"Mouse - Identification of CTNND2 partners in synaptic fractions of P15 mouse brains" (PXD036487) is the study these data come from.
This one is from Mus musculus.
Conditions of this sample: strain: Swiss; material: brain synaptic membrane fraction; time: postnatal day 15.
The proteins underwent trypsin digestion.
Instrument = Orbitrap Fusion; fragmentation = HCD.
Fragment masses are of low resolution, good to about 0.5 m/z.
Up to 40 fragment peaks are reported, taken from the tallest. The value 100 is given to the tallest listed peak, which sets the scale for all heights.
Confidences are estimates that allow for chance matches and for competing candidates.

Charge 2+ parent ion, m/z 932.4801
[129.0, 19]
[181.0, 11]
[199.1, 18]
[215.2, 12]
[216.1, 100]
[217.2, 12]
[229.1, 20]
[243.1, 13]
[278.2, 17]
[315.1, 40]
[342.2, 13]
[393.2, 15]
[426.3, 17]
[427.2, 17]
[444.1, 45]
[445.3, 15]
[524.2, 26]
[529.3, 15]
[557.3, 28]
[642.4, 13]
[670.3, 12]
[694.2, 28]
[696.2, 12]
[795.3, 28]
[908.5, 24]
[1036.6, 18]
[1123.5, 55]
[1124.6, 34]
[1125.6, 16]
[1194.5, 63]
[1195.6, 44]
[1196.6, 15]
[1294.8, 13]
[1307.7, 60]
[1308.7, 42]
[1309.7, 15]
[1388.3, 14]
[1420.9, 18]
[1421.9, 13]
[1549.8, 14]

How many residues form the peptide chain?
The peptide is 17 residues long.

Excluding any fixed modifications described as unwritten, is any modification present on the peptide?
The answer is no.

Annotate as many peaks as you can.
129.0: y1-18; 199.1: b2-17; 216.1: b2; 278.2: y2; 315.1: b3; 393.2: y3; 426.3: b4-18; 427.2: b4-17; 444.1: b4; 445.3: b4 isotope; 524.2: y4; 529.3: a5; 557.3: b5; 642.4: a6; 670.3: b6; 694.2: y6; 795.3: y7; 908.5: y8; 1036.6: y9; 1123.5: y10; 1124.6: y10 isotope; 1194.5: y11; 1195.6: y11 isotope; 1307.7: y12; 1308.7: y12 isotope; 1420.9: y13; 1421.9: y13 isotope; 1549.8: y14

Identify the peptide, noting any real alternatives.
SQVEILASQLTGLMDMK
Posterior probability: 99%

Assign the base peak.
What appears at m/z 216.1 is b2, namely the first 2 residues (SQ), charge 1+.

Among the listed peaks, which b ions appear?
b2, b3, b4, b5 and b6.

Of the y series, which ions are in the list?
y2, y3, y4, y6, y7, y8, y9, y10, y11, y12, y13 and y14.